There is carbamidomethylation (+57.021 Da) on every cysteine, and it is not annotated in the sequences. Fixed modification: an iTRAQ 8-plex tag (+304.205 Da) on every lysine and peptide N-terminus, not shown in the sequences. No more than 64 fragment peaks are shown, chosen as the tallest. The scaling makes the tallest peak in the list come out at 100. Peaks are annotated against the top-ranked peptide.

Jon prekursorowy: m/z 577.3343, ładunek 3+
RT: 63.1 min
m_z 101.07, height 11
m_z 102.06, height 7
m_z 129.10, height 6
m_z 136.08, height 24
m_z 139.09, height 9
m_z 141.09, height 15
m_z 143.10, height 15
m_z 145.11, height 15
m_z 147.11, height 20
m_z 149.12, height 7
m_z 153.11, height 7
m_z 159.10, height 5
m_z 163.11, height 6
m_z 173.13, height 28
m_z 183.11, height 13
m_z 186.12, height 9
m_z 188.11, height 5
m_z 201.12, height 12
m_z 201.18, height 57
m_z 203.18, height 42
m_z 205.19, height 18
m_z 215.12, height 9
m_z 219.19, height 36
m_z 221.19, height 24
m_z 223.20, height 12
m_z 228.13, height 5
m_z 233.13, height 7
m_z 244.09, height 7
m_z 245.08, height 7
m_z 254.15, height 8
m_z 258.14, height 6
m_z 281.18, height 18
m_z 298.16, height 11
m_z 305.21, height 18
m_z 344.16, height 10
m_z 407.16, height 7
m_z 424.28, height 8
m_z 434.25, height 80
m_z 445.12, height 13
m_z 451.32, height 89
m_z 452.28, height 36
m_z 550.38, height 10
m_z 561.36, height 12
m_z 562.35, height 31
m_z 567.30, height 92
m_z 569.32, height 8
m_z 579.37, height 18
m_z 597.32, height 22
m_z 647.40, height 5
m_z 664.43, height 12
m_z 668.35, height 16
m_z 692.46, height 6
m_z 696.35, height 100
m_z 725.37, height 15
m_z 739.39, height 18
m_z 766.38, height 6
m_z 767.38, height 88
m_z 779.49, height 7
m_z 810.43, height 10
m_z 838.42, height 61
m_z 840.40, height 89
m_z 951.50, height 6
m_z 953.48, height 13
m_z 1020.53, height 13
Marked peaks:
451.32 → y1+
579.37 → y2+
692.46 → y3+
779.49 → y4+
452.28 → b1+
567.30 → b2+
696.35 → b3+
767.38 → b4+
838.42 → b5+
951.50 → b6+
561.36 → y2-H2O+
562.35 → y2-NH3+
1020.53 → b7-H2O+
424.28 → a1+
668.35 → a3+
739.39 → a4+
810.43 → a5+
173.13 → LS-CO internal
183.11 → LS-H2O internal
201.12 → LS internal
245.08 → DE internal
101.07 → imm(Q)
102.06 → imm(E)
305.21 → whole tag
What it could be:
1) FDEAALSIQK, probability 0.99
Modified residues: only the fixed ones
Elemental formula: C64[13C]14H128N18[15N]2O23
Bond coverage: 9 of 9

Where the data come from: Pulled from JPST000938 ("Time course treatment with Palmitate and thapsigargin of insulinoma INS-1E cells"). Origin (species): Rattus rattus. The sample: material: INS-1E insulinoma cells; strain: INS-1E. The protein sample was treated with trypsin for digestion. Recorded with HCD fragmentation (instrument: LTQ Orbitrap Velos).